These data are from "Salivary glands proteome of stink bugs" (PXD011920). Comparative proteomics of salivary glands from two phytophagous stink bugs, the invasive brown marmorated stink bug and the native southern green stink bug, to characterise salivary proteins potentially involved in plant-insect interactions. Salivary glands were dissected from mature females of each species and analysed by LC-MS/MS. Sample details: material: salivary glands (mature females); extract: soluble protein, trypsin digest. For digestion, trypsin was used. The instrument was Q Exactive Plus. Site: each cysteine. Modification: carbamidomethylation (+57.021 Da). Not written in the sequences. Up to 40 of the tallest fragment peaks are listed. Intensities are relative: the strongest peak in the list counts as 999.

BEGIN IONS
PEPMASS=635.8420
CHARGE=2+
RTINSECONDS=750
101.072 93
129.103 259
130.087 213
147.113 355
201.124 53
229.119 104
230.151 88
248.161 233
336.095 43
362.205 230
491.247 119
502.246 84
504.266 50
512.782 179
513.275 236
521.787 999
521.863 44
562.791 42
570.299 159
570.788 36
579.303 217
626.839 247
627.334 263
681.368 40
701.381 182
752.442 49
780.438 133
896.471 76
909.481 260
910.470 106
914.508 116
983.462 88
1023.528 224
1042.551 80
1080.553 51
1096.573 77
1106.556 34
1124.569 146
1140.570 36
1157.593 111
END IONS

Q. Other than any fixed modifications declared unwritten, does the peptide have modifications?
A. No modification to report.

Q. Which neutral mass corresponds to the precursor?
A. Neutral mass: 1269.669 Da; formula: (m/z − 1.00728) × 2.

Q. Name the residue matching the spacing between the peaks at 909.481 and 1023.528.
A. Observed difference: 114.047. Matching residue: asparagine (N). Residue mass: 114.043.

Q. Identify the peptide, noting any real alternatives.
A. {"IDQGRPIENTK": 0.99}

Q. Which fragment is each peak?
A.
  101.07 immonium Q
  129.10 y1-H2O+
  130.09 y1-NH3+
  147.11 y1+
  201.12 a2+
  229.12 b2+
  230.15 y2-H2O+
  248.16 y2+
  362.21 y3+
  491.25 y4+
  512.78 y9-H2O++
  513.28 y9-NH3++
  521.79 y9++
  562.79 b10++
  570.30 b5+
  570.79 y10-NH3++
  579.30 y10++
  626.84 p-H2O++
  627.33 p-NH3++
  701.38 y6+
  752.44 a7+
  780.44 b7+
  909.48 b8+
  914.51 y8+
  1023.53 b9+
  1096.57 a10+
  1106.56 b10-H2O+
  1124.57 b10+
  1140.57 y10-NH3+
  1157.59 y10+

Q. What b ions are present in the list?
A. b2, b5, b7, b8, b9 and b10.

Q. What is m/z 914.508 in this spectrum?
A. Peak m/z 914.508 -> y8+: the last 8 residues (GRPIENTK), charge 1+.